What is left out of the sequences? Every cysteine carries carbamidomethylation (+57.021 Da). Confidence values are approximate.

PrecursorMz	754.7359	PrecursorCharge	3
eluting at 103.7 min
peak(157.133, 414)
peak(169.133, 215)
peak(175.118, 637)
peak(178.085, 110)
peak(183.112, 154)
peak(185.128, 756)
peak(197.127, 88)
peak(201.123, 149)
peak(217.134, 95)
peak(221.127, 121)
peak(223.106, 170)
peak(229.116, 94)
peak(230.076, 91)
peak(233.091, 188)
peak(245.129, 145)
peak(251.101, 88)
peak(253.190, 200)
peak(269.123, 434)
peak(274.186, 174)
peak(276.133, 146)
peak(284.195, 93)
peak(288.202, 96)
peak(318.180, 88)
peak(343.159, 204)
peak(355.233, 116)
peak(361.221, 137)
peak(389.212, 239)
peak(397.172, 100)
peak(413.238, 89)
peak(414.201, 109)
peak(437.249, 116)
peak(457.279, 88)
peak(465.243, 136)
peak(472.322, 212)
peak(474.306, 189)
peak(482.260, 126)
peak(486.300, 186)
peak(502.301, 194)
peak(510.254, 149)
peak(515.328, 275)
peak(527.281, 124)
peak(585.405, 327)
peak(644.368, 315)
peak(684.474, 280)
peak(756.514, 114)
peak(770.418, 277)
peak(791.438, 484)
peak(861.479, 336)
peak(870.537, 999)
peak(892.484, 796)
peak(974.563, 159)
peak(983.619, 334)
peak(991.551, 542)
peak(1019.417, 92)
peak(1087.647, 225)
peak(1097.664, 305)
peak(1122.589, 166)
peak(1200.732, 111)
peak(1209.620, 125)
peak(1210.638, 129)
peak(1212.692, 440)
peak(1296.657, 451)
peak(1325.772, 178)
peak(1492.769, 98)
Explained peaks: y7 (892.484) | b2 (185.128) | y1 (175.118) | y8 (991.551) | y6 (791.438) | y11 (1296.657) | int PGN (269.123) | a2 (157.133) | y5 (644.368) | b8 (770.418) | y4 (515.328) | b4 (389.212) | int PV-CO (169.133) | b5 (502.301) | a5 (474.306) | y2 (274.186) | y9 (1122.589) | int VT-H2O (183.112) | int VT (201.123) | int AFG (276.133) | a4 (361.221) | int PGNPV (465.243) | y10 (1209.620) | y13 (1492.769) | int PV (197.127) | int FGL (318.180)
Match: LAFGLPGNPVSSMVTFEQLVR
Est. probability: 99%
Modifications: none; Formula: C103H164N26O29S; Monoisotopic mass: 2261.1878 Da; Backbone bonds with an ion: 14 of 20; Protein match: Molybdopterin molybdenumtransferase (moeA, A0A0K2GGH8); Protein positions: 301-321; Taxon: Nitrospira moscoviensis; Measured neutral mass: 2261.186 Da; Order not fixed by the main ion series: L1-A2, F3-G4, P6-N8, P9-V10, Q18-L19

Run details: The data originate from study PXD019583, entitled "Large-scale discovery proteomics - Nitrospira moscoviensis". Derived from Nitrospira moscoviensis. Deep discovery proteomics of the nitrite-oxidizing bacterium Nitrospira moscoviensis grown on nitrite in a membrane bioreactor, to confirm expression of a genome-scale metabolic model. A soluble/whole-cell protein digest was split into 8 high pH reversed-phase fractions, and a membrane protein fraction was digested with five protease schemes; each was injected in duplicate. Experimental condition: run type: fraction series; strain: M-1; genome: NZ_CP011801.1; material: cells; medium: NOB mineral salts medium with nitrite; setting: membrane bioreactor, steady state; extract: soluble protein fraction, high pH reversed-phase fractionated; fraction: high pH fraction 8. Digestion: trypsin. The mass spectrometer was Q Exactive.